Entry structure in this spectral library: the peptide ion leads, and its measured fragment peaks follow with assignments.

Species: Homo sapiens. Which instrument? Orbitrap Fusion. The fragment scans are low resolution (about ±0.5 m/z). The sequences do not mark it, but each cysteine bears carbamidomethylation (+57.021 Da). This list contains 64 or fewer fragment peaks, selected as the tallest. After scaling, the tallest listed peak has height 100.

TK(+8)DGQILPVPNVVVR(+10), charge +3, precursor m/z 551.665
137.07	15	?
143.07	6	?
155.06	5	?
159.05	5	?
169.09	23	?
171.08	5	?
173.05	8	?
176.06	8	?
185.12	19	y1
187.14	8	?
197.09	10	?
199.11	14	?
201.12	11	?
212.11	16	?
221.06	6	?
227.17	8	?
238.17	6	b2
284.12	8	y2
301.07	12	?
303.35	6	?
311.14	15	?
312.10	10	?
312.93	5	?
347.27	22	y6++
365.25	6	y3-H2O
368.90	8	?
382.43	7	?
383.25	7	?
410.29	9	b4
414.12	9	?
431.27	5	b8++
448.15	5	?
466.29	6	?
482.29	14	y4
500.65	5	?
521.17	5	?
538.22	16	b5
579.29	7	y5-NH3
596.41	19	y5
597.40	6	y5 iso1
606.37	7	?
607.35	5	?
623.38	9	a6
633.30	8	b6-H2O
634.32	15	b6-NH3
651.38	30	b6
652.33	10	b6 iso1
675.40	6	y6-H2O
692.48	7	?
693.42	100	y6
694.40	34	y6 iso1
695.37	6	?
748.35	9	?
764.41	15	b7
765.37	6	b7 iso1
792.41	7	y7
847.42	5	?
848.37	5	?
874.46	6	?
875.47	5	?
889.52	75	y8
890.50	34	y8 iso1
891.42	8	?
960.50	8	b9
Assignment confidence: near certain, 99%

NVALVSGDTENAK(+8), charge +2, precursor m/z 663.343
127.09	9	?
129.06	7	?
137.12	22	y1-H2O
141.09	12	?
155.01	13	y1
157.06	10	?
169.11	23	?
171.09	7	?
185.14	28	?
186.11	100	a2
187.10	13	?
197.08	20	b2-NH3
201.07	9	?
214.10	90	b2
215.03	9	?
226.12	17	y2
228.13	16	?
229.08	12	?
256.14	31	?
257.14	14	?
268.09	11	b3-NH3
284.24	9	?
285.09	83	b3
286.11	11	?
323.12	8	y3-NH3
330.07	7	?
340.20	21	y3
341.10	7	?
353.29	7	?
359.18	7	?
398.27	21	b4
469.35	12	y4 or a5
472.19	7	?
485.36	11	?
492.94	10	?
548.39	7	?
570.25	27	y5
571.24	10	y5 iso1
600.30	9	?
601.37	7	?
604.36	8	?
675.37	8	?
742.30	26	y7
743.27	7	y7 iso1
787.43	13	?
788.41	7	?
812.41	8	y8-NH3
829.42	62	y8
830.37	26	y8 iso1
864.43	11	?
887.38	9	?
900.41	16	?
901.39	15	?
928.43	55	y9
929.42	23	y9 iso1
984.42	9	?
1041.51	32	y10
1042.53	19	y10 iso1
1095.57	8	?
1096.48	15	?
1097.51	34	?
1098.46	14	?
1112.52	42	y11
1113.54	19	y11 iso1
Assignment confidence: near certain, 99%

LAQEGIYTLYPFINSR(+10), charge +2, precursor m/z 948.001
157.13	5	a2
185.15	15	y1 or b2
187.13	5	?
191.11	5	?
200.14	9	?
233.12	6	?
235.15	5	?
254.15	4	y2-H2O
258.09	11	?
272.18	5	y2
298.15	5	?
300.19	8	?
313.19	11	b3
315.20	11	?
369.22	6	y3-NH3
371.18	5	?
383.17	9	?
386.18	13	y3
411.20	13	?
428.22	5	?
442.25	5	b4
454.23	4	?
471.22	5	a5
481.30	5	?
482.28	5	?
499.22	13	y4 or b5
500.21	5	?
567.34	5	?
584.35	5	a6
612.38	5	b6
725.36	11	y6-H2O
742.58	4	?
743.41	75	y6
744.38	27	y6 iso1
749.32	5	?
846.50	11	?
847.48	7	?
888.47	6	y7-H2O
906.44	55	y7
907.47	23	y7 iso1
908.47	5	?
1019.54	30	y8
1020.55	16	y8 iso1
1021.55	4	?
1120.56	54	y9
1121.57	31	y9 iso1
1122.55	8	?
1216.57	5	?
1265.59	6	y10-H2O
1266.58	5	?
1283.63	100	y10
1284.60	72	y10 iso1
1285.62	20	?
1396.66	12	b12 or y11
1397.64	12	?
1398.60	5	?
1453.73	32	y12
1454.72	29	y12 iso1
1455.71	10	?
1528.68	5	?
1529.67	6	?
1582.72	13	y13
1583.72	13	y13 iso1
1584.79	7	?
Assignment confidence: near certain, 99%